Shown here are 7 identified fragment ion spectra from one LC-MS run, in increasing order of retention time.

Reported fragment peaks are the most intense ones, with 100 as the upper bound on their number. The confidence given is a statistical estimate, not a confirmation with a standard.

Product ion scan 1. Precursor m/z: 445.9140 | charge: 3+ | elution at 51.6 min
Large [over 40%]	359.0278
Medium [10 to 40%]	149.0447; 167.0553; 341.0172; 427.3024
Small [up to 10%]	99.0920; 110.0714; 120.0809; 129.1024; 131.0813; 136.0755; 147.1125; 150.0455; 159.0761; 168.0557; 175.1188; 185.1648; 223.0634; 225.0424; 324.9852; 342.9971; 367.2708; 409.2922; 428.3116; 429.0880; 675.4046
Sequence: SANFLQHLLHR
Est. probability: 90%
Chemical formula: C60H94N20O15
Calculated monoisotopic mass: 1334.7208 Da
Intensity explained: 6%
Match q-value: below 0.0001
Fragment ions:
  175.12 y1
  675.40 y5
  159.08 b2
  131.08 a2
  110.07 H immonium
  120.08 F immonium

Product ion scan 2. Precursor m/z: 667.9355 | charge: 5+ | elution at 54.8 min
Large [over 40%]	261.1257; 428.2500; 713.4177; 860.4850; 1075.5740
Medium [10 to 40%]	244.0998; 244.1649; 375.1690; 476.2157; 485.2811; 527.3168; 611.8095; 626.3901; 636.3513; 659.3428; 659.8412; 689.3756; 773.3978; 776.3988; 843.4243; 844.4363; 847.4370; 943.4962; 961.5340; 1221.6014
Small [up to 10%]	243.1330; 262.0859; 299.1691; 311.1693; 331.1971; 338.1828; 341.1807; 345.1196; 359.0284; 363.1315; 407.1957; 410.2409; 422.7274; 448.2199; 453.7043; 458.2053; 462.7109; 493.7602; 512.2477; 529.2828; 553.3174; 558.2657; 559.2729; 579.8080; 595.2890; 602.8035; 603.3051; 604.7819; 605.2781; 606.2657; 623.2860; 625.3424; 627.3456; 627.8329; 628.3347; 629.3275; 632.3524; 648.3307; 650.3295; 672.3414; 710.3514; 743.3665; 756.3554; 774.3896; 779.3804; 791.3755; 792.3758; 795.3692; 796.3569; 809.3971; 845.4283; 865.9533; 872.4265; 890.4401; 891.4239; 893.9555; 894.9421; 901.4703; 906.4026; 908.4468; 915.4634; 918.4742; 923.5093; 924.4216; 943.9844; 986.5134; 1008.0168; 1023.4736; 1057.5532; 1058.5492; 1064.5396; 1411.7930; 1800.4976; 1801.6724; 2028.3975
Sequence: TVQHQDSQVNALEVTPDRSMIAAAGYQHIR
Est. probability: 90%
Chemical formula: C141H227N45O47S
Calculated monoisotopic mass: 3334.6477 Da
Intensity explained: 21%
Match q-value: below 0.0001
Fragment ions:
  553.32 y4
  773.40 y6
  844.44 y7
  422.73 y7++
  915.46 y8
  986.51 y9
  493.76 y9++
  659.34 y12++
  843.42 y15++
  893.96 y16++
  943.50 y17++
  629.33 y17+++
  1008.02 y18++
  672.34 y18+++
  1064.54 y19++
  847.44 y23+++
  796.36 b7
  924.42 b8
  462.71 b8++
  1023.47 b9
  512.25 b9++
  604.78 b11++
  650.33 y12-H2O++
  311.17 b3-H2O
  906.40 b8-H2O
  453.70 b8-H2O++
  605.28 b11++ M+1
  659.84 y12++ M+1
Another precursor seems to contribute: IM(ox)NTFSVVPSPK (2+, m/z 668.35): y2 244.16, b2 261.13, y3 331.20, b3 375.17, y4 428.25, b4 476.22, y5 527.32, b5 623.29, y6 626.39, y7 713.42, y8 860.49, b8 908.45, y9 961.53, y10 1075.57

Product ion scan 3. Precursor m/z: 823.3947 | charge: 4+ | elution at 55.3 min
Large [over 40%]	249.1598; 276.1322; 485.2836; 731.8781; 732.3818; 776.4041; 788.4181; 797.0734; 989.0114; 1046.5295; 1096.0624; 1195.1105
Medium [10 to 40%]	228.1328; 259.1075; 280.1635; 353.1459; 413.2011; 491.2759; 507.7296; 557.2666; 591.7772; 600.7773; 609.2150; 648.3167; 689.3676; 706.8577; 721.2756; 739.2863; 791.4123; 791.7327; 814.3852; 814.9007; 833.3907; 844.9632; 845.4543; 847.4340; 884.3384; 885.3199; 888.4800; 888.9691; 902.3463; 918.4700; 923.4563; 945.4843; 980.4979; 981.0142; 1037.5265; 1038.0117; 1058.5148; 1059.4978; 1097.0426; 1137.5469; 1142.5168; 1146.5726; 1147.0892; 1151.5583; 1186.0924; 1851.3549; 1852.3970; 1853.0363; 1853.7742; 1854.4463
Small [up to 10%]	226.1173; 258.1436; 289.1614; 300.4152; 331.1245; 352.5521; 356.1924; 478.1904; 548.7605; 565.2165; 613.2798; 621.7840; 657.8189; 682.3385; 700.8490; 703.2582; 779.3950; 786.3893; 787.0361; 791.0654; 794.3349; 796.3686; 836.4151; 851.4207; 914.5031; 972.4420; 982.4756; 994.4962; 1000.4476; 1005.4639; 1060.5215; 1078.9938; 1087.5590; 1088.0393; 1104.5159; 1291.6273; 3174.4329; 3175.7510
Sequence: FQSDSSSYPTVDSNSLLGQSRLETAESKEK
Est. probability: 99%
Chemical formula: C138H220N38O55
Calculated monoisotopic mass: 3289.5586 Da
Intensity explained: 50%
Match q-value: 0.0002
Fragment ions:
  491.28 y4
  731.88 y13++
  788.42 y14++
  844.96 y15++
  888.48 y16++
  945.48 y17++
  989.01 y18++
  1046.53 y19++
  1096.06 y20++
  1146.57 y21++
  1195.11 y22++
  797.07 y22+++
  851.42 y23+++
  276.13 b2
  478.19 b4
  565.22 b5
  739.29 b7
  902.35 b8
  258.14 y2-H2O
  980.50 y18-NH3++
  1037.53 y19-H2O++
  1038.01 y19-NH3++
  1087.56 y20-NH3++
  1186.09 y22-H2O++
  259.11 b2-NH3
  721.28 b7-H2O
  884.34 b8-H2O
  885.32 b8-NH3
  1291.63 b24-H2O++
  331.12 int QSD
  413.20 int PTVD
  485.28 int QSRL
  732.38 y13++ M+1

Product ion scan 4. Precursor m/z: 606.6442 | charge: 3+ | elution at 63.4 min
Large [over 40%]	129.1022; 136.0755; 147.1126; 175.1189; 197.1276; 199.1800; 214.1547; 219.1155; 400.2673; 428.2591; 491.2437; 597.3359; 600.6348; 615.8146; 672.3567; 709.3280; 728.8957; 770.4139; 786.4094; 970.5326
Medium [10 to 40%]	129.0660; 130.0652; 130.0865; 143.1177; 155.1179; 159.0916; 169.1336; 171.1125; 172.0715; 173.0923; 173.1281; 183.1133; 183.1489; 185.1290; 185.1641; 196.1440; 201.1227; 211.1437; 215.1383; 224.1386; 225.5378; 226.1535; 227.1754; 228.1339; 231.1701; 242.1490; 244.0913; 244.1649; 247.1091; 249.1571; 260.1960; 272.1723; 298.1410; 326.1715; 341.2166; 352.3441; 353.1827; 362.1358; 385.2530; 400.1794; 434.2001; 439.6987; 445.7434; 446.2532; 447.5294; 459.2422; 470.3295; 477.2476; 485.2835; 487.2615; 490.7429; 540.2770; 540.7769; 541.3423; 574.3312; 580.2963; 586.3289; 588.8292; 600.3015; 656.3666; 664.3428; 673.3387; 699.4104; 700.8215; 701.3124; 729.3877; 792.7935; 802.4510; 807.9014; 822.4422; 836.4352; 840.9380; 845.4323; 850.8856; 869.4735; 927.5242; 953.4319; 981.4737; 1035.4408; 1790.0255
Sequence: M(ox)VDILAGPDAYRDLPR
Est. probability: 99%
Chemical formula: C79H128N22O25S
Calculated monoisotopic mass: 1816.9142 Da
Intensity explained: 28%
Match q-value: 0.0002
Fragment ions:
  175.12 y1
  272.17 y2
  385.25 y3
  445.74 y7++
  580.30 y10++
  615.81 y11++
  672.36 y12++
  728.90 y13++
  786.41 y14++
  247.11 b2
  362.14 b3
  183.11 b2-CH4SO
  298.14 b3-CH4SO
  981.47 b10-H2O
  219.12 a2
  600.63 precursor-H2O+++
  242.15 int LAG
  326.17 int DLP
  136.08 Y immonium

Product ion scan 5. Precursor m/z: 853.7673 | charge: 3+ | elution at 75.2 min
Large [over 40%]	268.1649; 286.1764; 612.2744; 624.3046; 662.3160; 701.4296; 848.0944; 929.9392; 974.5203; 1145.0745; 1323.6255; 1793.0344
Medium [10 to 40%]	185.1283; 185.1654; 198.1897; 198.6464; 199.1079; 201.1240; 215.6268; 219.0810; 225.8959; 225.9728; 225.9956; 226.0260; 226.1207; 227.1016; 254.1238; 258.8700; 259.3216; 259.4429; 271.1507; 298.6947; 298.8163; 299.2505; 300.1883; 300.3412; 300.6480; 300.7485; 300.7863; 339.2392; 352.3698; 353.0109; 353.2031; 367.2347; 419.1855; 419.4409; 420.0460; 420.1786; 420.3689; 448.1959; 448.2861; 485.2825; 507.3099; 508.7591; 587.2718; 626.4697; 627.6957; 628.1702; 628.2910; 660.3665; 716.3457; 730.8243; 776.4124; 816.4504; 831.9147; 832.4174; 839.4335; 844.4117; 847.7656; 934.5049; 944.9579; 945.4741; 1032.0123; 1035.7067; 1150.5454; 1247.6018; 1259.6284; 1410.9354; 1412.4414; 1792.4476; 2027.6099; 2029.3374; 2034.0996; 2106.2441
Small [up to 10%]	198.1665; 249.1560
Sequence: NRPEDYQGGRTGEAIVDAALSALR
Est. probability: 90%
Chemical formula: C107H175N35O38
Calculated monoisotopic mass: 2558.2837 Da
Intensity explained: 29%
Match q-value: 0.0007
Fragment ions:
  701.43 y7
  816.45 y8
  974.52 y19++
  1032.01 y20++
  1145.07 y22++
  271.15 b2
  612.27 b5
  587.27 b10++
  730.82 b13++
  929.94 b17++
  254.12 b2-NH3
  847.77 precursor-H2O+++
  848.09 precursor-NH3+++

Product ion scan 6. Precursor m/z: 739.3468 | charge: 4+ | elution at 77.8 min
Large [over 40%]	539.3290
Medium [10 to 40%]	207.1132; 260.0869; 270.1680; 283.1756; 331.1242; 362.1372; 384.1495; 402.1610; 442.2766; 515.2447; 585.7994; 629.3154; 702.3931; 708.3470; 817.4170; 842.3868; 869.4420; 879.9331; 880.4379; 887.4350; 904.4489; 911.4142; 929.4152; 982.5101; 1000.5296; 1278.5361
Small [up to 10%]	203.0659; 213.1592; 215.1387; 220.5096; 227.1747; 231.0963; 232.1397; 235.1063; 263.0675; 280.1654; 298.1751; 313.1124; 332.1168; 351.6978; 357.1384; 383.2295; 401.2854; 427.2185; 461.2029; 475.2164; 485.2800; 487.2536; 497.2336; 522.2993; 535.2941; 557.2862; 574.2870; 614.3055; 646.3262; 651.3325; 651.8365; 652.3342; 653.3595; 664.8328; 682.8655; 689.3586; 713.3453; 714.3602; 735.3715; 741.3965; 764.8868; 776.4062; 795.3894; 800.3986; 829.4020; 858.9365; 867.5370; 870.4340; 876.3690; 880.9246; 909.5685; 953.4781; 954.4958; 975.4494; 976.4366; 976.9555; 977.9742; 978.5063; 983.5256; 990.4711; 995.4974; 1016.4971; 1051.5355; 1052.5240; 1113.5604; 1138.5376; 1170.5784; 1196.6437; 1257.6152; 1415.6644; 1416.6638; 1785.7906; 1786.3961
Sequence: SGDAAIVDM(ox)VPGKPMCVESFSDYPPLGR
Est. probability: 99%
Chemical formula: C128H200N32O42S3
Calculated monoisotopic mass: 2953.3660 Da
Intensity explained: 51%
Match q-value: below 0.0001
Fragment ions:
  232.14 y2
  442.28 y4
  539.33 y5
  270.17 y5++
  702.39 y6
  351.70 y6++
  817.42 y7
  904.45 y8
  1138.54 y10
  990.47 y18++
  260.09 b3
  331.12 b4
  402.16 b5
  515.24 b6
  614.31 b7
  876.37 b9
  975.45 b10
  1257.62 b13
  629.32 b13++
  522.30 y5-NH3
  800.40 y7-NH3
  313.11 b4-H2O
  384.15 b5-H2O
  497.23 b6-H2O
  487.25 a6
  203.07 int SD
  207.11 int SF-CO
  213.16 int IV
  235.11 int SF
  263.07 int DM(ox)
  283.18 int PGK
  362.14 int VDM(ox)
  461.20 int VDM(ox)V
Another precursor seems to contribute: GLGSELKDSIPVTELSASGPFESHDLLR (4+, m/z 739.38): y3 401.29, y7 869.44, b10 1000.53, y9 1113.56, b12 1196.64

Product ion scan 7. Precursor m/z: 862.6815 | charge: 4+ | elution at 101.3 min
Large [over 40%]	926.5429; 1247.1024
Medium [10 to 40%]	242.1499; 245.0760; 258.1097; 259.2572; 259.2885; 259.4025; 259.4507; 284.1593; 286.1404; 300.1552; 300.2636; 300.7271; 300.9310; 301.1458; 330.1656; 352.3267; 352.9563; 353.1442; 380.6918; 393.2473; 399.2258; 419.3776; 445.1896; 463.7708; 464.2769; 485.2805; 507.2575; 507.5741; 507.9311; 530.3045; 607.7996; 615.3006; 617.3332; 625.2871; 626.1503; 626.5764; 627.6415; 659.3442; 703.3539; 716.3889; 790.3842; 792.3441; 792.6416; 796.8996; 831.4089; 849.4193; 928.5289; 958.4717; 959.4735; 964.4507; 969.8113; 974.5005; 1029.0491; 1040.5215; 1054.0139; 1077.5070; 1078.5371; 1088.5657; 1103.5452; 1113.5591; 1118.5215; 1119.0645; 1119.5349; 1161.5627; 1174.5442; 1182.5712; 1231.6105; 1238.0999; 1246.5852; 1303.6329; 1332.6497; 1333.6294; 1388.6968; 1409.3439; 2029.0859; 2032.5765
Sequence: TVEDLDGLIQQIYRDQDLTQEIAMEHFVK
Est. probability: 90%
Chemical formula: C151H239N39O51S
Calculated monoisotopic mass: 3446.7028 Da
Intensity explained: 20%
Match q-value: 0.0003
Fragment ions:
  393.25 y3
  530.30 y4
  659.34 y5
  790.38 y6
  974.50 y8
  1103.55 y9
  1231.61 y10
  1332.65 y11
  1182.57 y19++
  831.41 y20+++
  330.17 b3
  445.19 b4
  607.80 y10-NH3++
  1238.10 y20-NH3++

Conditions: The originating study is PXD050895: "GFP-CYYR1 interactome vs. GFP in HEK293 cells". The sample derives from Homo sapiens. The study asks which proteins interact with the previously uncharacterised protein CYYR1. HEK293 cells were transfected with GFP-CYYR1 or GFP alone, and lysates were purified on GFP-Trap resin and compared by label-free quantitative proteomics, with five biological replicates per condition. GFP-Trap pull-down from transfected HEK293 lysates, on-bead trypsin/LysC digestion, C18 StageTip desalting; nanoLC (50 cm C18, 91 min gradient) on Q Exactive HF-X, data-dependent top-20 HCD, label-free quantification. The sample: strain: HEK293; material: cell lysate; extract: GFP-Trap affinity pull-down. Digested with trypsin. Instrument used: Q Exactive HF-X. Fragmentation used: HCD.